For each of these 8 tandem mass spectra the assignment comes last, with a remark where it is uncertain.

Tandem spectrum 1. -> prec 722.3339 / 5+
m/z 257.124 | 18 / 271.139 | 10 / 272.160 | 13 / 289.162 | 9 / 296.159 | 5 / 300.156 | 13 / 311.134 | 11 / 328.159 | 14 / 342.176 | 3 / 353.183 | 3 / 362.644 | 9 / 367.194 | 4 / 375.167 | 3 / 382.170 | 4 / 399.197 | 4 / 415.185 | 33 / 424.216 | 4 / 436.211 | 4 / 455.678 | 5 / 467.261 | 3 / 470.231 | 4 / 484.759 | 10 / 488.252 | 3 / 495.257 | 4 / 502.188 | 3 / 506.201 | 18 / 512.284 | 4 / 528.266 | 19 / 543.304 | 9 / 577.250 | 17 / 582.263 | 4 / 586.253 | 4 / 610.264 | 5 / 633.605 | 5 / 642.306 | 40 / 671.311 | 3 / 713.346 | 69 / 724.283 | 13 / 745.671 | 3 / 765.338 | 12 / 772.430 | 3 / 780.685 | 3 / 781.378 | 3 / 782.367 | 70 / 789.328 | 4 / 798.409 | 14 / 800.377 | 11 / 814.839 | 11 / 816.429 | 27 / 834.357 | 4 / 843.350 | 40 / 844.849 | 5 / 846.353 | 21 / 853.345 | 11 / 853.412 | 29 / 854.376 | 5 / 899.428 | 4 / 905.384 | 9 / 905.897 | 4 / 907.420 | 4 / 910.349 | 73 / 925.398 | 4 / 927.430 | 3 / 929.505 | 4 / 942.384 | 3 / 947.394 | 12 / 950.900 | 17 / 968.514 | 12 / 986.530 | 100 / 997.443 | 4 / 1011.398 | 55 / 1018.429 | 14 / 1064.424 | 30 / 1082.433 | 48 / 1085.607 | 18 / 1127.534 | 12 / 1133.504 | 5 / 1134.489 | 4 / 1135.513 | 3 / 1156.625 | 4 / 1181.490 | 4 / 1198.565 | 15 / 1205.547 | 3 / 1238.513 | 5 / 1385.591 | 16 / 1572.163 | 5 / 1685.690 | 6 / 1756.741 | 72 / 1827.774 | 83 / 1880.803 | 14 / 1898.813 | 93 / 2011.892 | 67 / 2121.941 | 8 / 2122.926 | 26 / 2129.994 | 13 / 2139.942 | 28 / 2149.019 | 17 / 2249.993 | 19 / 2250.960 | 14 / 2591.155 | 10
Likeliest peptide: [Carbamidomethyl]-IEDLNASAQQAAAQQLAAAGGADHDHAGHSHGESSK (prob. 70%)
Assignments:
925.40	y9
1133.50	y11
1385.59	y13
814.84	y16++
1685.69	y17
843.35	y17++
1756.74	y18
586.25	y18+++
1827.77	y19
1898.81	y20
633.61	y20+++
2011.89	y21
671.31	y21+++
2139.94	y22
1134.49	y23++
1205.55	y25++
300.16	b2
415.19	b3
528.27	b4
642.31	b5
713.35	b6
800.38	b7
1127.53	b10
1198.57	b11
834.36	y17-H2O++
905.38	y19-H2O++
1880.80	y20-H2O
997.44	y21-H2O++
2121.94	y22-H2O
2122.93	y22-NH3
2249.99	y23-H2O
2250.96	y23-NH3
2591.16	y27-H2O
782.37	b7-H2O
853.41	b8-H2O
854.38	b8-NH3
272.16	a2
257.12	QQ internal
271.14	QAA internal
328.16	AQQ internal
342.18	QAAA internal
399.20	AQQA internal

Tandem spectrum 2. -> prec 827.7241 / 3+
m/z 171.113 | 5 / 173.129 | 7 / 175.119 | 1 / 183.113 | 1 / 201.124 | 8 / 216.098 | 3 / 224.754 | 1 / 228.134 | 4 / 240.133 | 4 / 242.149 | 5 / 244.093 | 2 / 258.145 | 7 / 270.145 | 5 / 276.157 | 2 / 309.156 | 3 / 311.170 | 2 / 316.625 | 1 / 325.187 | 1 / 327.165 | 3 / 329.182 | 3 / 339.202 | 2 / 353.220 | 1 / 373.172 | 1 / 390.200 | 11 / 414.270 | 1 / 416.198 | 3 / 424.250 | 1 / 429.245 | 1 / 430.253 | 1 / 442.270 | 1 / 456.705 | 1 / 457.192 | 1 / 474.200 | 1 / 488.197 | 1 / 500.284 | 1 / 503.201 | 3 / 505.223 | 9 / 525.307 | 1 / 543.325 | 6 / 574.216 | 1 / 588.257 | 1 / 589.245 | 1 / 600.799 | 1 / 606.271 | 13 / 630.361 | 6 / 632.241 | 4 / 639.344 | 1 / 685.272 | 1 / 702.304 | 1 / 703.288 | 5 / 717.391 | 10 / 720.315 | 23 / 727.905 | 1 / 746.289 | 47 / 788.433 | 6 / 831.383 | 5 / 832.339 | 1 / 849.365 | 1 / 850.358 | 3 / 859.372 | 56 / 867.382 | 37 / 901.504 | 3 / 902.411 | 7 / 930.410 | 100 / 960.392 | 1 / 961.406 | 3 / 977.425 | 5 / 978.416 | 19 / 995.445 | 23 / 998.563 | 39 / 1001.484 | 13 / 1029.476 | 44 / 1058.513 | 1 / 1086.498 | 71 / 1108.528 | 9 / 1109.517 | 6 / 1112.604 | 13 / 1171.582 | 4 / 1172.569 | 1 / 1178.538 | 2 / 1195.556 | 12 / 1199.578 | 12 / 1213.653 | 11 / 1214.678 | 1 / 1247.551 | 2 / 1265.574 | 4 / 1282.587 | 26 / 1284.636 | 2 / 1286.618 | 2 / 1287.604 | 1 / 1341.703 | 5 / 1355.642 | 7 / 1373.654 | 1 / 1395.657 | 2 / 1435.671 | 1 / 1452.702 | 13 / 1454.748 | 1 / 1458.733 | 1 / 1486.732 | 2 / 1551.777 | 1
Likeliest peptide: [Carbamidomethyl]-REC[Carbamidomethyl]ENLAVGLSSLQFNTDNEK (prob. 65%); alternatively RE[Carbamidomethyl]C[Carbamidomethyl]ENLAVGLSSLQFNTDNEK (prob. 5%)
Too few site-determining ions to place the modification firmly.
Assignments for the first candidate:
276.16	y2
390.20	y3
505.22	y4
606.27	y5
720.32	y6
867.38	y7
995.45	y8
1108.53	y9
1195.56	y10
1282.59	y11
1395.66	y12
1452.70	y13
1551.78	y14
503.20	b3
632.24	b4
316.63	b4++
746.29	b5
859.37	b6
930.41	b7
1029.48	b8
1086.50	b9
1199.58	b10
1286.62	b11
1373.65	b12
1486.73	b13
258.15	y2-H2O
373.17	y3-NH3
488.20	y4-NH3
588.26	y5-H2O
589.25	y5-NH3
702.30	y6-H2O
703.29	y6-NH3
849.37	y7-H2O
850.36	y7-NH3
977.43	y8-H2O
978.42	y8-NH3
1178.54	y10-NH3
1265.57	y11-NH3
1435.67	y13-NH3
456.71	b7-H2O++
457.19	b7-NH3++
1355.64	b12-H2O
902.41	a7
1001.48	a8
1171.58	a10
1458.73	a13
171.11	AV internal
173.13	LS-CO internal
183.11	LS-H2O internal
201.12	LS internal
216.10	NT internal
228.13	NL internal
242.15	LQ internal
244.09	EN internal
311.17	SLQ-H2O internal
329.18	SLQ internal

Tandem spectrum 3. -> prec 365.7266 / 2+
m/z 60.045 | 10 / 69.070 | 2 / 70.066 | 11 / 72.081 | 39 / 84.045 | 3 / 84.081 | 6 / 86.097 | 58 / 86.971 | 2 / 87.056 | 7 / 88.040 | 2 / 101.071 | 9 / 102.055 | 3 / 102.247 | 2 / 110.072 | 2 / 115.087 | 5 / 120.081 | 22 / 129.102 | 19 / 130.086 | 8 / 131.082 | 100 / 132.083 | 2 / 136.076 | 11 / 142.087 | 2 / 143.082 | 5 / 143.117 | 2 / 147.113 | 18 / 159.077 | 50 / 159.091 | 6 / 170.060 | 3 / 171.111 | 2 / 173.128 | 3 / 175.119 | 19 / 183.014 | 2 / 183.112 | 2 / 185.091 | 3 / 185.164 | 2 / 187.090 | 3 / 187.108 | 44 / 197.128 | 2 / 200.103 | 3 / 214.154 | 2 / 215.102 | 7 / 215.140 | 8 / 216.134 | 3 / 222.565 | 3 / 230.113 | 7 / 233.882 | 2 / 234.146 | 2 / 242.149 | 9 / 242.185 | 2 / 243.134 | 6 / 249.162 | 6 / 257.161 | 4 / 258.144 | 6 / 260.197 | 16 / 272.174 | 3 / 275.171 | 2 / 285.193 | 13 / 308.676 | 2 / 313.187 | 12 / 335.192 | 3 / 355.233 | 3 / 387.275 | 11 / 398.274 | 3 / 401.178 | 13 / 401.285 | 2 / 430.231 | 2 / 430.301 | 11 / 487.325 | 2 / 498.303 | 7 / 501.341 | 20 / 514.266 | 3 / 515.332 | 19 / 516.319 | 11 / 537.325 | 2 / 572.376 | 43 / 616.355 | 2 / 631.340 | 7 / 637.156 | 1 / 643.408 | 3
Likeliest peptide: SAAAGLLK (prob. 99%)
Elemental formula: C32H59N9O10
Calculated monoisotopic mass: 729.4385 Da
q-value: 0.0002
Cleavage: one end was not made by the enzyme
Order not shown by the fragments: G5-L6
Assignments:
147.11	y1
260.20	y2
430.30	y4
501.34	y5
572.38	y6
643.41	y7
159.08	b2
230.11	b3
129.10	y1-H2O
130.09	y1-NH3
242.19	y2-H2O
60.05	a1
131.08	a2
115.09	AA-CO internal
143.08	AA internal
143.12	GL-CO internal
171.11	GL internal
200.10	AAG internal
242.15	AGL internal
313.19	AAGL internal
355.23	AGLL internal
84.08	imm. K-NH3
86.10	imm. L/I
132.08	a2 iso1

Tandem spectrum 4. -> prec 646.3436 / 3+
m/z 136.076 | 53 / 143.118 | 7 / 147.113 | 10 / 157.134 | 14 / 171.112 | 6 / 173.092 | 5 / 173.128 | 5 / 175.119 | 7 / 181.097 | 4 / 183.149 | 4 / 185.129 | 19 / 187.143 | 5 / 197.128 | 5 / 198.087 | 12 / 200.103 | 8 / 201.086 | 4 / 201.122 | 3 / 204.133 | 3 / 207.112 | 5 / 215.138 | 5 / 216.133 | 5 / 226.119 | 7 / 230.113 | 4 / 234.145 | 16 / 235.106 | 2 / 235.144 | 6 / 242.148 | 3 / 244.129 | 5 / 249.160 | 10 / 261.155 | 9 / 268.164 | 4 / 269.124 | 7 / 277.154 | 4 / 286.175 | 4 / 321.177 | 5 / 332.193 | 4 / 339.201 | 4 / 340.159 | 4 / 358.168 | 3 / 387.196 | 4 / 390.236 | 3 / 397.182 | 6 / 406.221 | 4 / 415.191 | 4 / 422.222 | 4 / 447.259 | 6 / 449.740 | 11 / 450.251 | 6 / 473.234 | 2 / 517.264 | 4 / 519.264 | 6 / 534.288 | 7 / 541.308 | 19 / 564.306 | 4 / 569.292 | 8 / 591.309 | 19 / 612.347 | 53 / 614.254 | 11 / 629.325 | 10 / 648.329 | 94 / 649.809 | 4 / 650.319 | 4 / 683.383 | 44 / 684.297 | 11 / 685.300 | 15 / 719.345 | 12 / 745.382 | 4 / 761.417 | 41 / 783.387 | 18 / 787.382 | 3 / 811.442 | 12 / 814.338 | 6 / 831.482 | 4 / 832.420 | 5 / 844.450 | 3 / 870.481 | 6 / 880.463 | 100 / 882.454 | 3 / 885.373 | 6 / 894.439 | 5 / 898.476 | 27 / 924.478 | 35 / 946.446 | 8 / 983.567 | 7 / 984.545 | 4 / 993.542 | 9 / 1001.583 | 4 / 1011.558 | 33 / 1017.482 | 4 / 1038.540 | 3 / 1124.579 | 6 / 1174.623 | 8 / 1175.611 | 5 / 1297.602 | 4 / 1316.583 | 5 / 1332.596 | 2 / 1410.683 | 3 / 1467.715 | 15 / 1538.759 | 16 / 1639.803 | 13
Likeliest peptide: IAITAGIGSDH[Carbamidomethyl]VDLNAANK (prob. 40%)
Assignments:
147.11	y1
261.16	y2
332.19	y3
745.38	y7
844.45	y8
1038.54	y9
1297.60	y12
1410.68	y13
1467.72	y14
1538.76	y15
1639.80	y16
185.13	b2
244.13	y2-NH3
1174.62	b12-H2O
157.13	a2

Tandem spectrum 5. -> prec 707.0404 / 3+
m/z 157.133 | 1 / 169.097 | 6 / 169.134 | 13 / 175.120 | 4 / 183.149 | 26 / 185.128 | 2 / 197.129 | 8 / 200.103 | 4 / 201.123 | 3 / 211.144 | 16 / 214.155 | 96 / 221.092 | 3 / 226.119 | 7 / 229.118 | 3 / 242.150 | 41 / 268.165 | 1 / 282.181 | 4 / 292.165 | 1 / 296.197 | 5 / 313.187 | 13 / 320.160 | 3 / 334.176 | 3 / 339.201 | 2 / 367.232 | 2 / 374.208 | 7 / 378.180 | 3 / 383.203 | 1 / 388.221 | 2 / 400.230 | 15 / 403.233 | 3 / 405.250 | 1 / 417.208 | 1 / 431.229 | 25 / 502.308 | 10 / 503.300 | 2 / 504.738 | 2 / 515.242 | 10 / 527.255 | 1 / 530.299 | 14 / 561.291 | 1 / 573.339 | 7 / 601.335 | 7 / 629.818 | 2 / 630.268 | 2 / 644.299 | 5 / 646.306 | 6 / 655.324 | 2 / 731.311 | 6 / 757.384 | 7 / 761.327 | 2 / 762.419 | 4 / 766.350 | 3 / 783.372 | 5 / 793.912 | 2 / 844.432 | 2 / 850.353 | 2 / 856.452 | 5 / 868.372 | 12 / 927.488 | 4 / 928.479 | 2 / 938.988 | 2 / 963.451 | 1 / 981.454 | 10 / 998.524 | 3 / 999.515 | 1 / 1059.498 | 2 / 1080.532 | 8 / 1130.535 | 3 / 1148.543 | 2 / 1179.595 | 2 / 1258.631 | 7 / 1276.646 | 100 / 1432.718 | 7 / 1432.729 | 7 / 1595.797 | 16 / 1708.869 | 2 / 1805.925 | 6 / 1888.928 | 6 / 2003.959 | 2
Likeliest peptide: AQAQQQQPQLAAVLEDPQR (prob. 90%)
Elemental formula: C89H147N29O31
Calculated monoisotopic mass: 2118.0818 Da
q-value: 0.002
Order not shown by the fragments: A1-Q2, A3-Q5, P8-L10, E15-D16, P17-Q18
Assignments:
175.12	y1
400.23	y3
644.30	y5
757.38	y6
856.45	y7
927.49	y8
998.52	y9
200.10	b2
527.26	b5
783.37	b7
383.20	y3-NH3
766.35	b7-NH3

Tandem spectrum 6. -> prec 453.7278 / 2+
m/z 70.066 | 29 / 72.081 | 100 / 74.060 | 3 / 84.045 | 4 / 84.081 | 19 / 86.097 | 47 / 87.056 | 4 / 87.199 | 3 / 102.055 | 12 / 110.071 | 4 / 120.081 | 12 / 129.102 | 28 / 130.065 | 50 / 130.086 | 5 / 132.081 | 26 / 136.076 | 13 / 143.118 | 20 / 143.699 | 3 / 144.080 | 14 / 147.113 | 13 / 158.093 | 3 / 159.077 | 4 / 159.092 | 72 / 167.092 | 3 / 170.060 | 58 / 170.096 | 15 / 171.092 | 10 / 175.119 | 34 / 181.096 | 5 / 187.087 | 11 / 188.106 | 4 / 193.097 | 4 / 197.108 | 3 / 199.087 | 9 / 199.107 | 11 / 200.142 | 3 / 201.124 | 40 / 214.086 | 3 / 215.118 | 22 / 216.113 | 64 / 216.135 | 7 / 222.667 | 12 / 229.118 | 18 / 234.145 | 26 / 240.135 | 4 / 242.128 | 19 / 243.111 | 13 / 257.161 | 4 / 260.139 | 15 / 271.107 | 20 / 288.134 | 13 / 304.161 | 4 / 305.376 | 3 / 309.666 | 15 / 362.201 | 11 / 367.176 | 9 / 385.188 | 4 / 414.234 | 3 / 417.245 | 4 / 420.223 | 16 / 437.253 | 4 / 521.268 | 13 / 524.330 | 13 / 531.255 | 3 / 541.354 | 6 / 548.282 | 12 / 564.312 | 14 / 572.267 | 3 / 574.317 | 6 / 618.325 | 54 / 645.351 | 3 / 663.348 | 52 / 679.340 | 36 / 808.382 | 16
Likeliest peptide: WTPTWSK picked at isotope +1 (prob. 90%)
Elemental formula: C44H60N10O11
Calculated monoisotopic mass: 904.4443 Da
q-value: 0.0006
Order not shown by the fragments: W1-T2
Assignments:
147.11	y1
234.15	y2
420.22	y3
521.27	y4
618.33	y5
309.67	y5++
288.13	b2
385.19	b3
129.10	y1-H2O
130.09	y1-NH3
216.14	y2-H2O
367.18	b3-H2O
260.14	a2
70.07	imm. P
74.06	imm. T
84.08	imm. K-NH3
159.09	imm. W

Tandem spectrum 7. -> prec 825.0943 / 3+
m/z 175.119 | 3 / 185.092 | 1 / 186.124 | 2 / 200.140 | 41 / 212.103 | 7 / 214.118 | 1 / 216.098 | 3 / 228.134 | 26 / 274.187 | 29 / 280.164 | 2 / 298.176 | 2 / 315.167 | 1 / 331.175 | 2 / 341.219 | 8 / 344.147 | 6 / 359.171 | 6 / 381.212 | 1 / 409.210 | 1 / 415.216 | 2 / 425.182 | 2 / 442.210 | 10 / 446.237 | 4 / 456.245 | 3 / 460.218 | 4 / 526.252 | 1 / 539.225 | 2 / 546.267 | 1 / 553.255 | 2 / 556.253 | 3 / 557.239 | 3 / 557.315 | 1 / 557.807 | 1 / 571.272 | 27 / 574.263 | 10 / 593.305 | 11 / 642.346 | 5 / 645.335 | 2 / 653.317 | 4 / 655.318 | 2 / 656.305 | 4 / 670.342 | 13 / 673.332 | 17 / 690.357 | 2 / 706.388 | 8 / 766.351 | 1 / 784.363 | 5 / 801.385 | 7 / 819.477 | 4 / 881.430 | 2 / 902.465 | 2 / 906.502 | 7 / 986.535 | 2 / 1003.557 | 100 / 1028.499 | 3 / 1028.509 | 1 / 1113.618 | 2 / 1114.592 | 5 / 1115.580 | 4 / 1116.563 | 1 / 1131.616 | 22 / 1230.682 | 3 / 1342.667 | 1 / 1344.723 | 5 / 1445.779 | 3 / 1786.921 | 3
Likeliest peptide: [Carbamidomethyl]-AVLDDVPNFTNVQPSLLFGDVR (prob. 70%)
Assignments:
175.12	y1
274.19	y2
446.24	y4
593.31	y5
706.39	y6
819.48	y7
906.50	y8
1003.56	y9
1131.62	y10
1230.68	y11
1344.72	y12
1445.78	y13
902.47	y16++
228.13	b2
341.22	b3
456.25	b4
571.27	b5
670.34	b6
881.43	b8
1028.51	b9
1342.67	b12
986.54	y9-NH3
1114.59	y10-NH3
1786.92	y16-NH3
553.26	b5-H2O
200.14	a2
642.35	a6
185.09	PS internal
186.12	NV-CO internal
212.10	PN internal
214.12	NV internal
216.10	TN internal
280.16	PSL-H2O internal
298.18	PSL internal
315.17	TNV internal
344.15	LDD internal
359.17	PNF internal
460.22	PNFT internal
574.26	PNFTN internal
673.33	PNFTNV internal

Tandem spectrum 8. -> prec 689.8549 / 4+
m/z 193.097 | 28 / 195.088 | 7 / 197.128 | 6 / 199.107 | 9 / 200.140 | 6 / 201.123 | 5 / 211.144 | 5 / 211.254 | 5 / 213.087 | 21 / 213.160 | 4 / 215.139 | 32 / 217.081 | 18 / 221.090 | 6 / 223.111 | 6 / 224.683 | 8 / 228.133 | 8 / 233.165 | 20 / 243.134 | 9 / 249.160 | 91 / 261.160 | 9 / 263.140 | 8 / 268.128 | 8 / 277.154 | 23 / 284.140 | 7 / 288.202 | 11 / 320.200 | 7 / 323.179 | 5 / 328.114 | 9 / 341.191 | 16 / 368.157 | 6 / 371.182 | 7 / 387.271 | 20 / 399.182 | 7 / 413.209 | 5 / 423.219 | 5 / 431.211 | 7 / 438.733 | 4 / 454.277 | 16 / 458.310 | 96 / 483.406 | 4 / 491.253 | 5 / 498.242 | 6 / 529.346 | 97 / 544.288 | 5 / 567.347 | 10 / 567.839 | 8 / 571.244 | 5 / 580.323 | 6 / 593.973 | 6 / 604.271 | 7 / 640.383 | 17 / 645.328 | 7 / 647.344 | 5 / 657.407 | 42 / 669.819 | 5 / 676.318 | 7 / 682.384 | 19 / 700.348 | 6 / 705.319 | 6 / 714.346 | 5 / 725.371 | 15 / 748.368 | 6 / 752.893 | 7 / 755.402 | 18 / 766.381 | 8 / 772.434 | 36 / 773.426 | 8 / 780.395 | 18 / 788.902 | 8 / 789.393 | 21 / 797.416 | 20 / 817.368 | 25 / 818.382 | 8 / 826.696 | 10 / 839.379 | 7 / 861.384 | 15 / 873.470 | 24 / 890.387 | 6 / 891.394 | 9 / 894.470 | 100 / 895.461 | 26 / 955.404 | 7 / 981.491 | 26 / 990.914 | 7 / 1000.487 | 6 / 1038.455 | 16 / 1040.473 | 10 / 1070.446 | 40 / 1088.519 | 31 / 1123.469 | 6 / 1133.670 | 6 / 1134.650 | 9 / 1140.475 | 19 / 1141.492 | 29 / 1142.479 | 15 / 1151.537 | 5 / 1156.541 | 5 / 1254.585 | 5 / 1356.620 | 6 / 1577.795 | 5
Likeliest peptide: ELKEFKPWFIEEPTSPDDILGHK picked at isotope +1 (prob. 90%)
Elemental formula: C129H191N29O38
Calculated monoisotopic mass: 2754.3905 Da
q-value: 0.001
Order not shown by the fragments: E1-L2, K3-F5, K6-E12, P13-T14, D18-I19, G21-K23
Assignments:
341.19	y3
454.28	y4
682.38	y6
228.13	y6+++
797.42	y7
894.47	y8
981.49	y9
491.25	y9++
243.13	b2
647.34	b5
788.90	b12++
780.40	y7-NH3
438.73	y8-H2O++
215.14	a2

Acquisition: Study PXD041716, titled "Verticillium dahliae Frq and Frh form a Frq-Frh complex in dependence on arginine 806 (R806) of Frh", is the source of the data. Organism: Verticillium dahliae JR2. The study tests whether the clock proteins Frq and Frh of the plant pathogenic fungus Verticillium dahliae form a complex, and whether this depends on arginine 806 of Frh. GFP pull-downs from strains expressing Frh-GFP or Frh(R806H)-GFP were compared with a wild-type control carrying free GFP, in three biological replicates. Digested with trypsin. MS/MS acquired on Q Exactive HF. Multiply charged fragments may be listed at their singly charged m/z, since the data were charge-deconvoluted.